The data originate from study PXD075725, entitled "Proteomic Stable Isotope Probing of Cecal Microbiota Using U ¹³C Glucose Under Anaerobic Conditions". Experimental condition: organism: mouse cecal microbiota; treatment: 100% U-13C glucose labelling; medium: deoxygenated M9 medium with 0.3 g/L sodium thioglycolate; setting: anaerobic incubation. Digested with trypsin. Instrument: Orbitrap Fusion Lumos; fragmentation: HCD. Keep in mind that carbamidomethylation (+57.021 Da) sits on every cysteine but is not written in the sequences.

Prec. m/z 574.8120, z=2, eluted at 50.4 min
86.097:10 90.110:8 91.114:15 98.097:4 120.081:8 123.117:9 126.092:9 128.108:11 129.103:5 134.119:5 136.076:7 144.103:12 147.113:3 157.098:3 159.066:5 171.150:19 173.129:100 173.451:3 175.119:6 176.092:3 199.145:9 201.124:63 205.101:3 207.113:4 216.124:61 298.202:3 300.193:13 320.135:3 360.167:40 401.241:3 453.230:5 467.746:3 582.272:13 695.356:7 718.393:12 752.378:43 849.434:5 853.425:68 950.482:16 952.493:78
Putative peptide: VVTMGEIMLR (90%)
PTMs: none; Chemical formula: C49H89N13O14S2; Bonds covered: 4 of 9; Observed mass: 1147.609 Da
Fragment matches: 171.150 (a_2); 950.482 (y_8); 300.193 (b_3); 718.393 (y_6); 86.097 (immonium L/I); 199.145 (b_2); 175.119 (y_1); 849.434 (y_7)